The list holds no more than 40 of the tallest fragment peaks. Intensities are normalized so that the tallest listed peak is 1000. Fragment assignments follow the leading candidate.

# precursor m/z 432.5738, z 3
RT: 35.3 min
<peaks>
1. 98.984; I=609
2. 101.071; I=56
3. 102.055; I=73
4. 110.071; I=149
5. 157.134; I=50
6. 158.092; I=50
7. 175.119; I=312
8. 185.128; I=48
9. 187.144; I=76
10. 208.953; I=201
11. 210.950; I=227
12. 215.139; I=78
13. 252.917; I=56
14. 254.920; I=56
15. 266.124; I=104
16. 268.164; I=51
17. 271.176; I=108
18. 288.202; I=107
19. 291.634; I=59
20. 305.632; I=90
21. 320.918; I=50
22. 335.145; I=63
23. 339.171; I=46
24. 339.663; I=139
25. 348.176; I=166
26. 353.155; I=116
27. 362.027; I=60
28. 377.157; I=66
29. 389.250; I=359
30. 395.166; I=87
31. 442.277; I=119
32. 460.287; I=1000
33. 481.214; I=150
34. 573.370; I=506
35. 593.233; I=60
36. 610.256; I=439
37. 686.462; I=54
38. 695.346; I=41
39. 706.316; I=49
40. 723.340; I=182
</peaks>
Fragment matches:
m/z 175.119: y1
m/z 288.202: y2
m/z 389.250: y3
m/z 460.287: y4
m/z 573.370: y5
m/z 353.155: b3
m/z 481.214: b4
m/z 610.256: b5
m/z 305.632: b5++
m/z 723.340: b6
m/z 158.092: y1-NH3
m/z 271.176: y2-NH3
m/z 442.277: y4-H2O
m/z 335.145: b3-H2O
m/z 593.233: b5-NH3
m/z 706.316: b6-NH3
m/z 695.346: a6
m/z 157.134: LA-CO internal
m/z 185.128: LA internal
m/z 187.144: TI-CO internal
m/z 215.139: TI internal
m/z 266.124: QH internal
m/z 377.157: HQE-H2O internal
m/z 395.166: HQE internal
m/z 101.071: Q immonium
m/z 102.055: E immonium
m/z 110.071: H immonium
Likeliest peptide: SQHQELLATIR [99%]
Formula: C55H94N18O18
Calculated mass: 1294.6993 Da
Share of listed intensity explained: 72%
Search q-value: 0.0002

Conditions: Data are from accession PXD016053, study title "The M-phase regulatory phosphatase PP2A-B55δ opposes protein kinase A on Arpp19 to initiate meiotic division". The sample is from Xenopus laevis. Cleavage enzyme: trypsin. The mass spectrometer used for acquisition was Q Exactive Plus.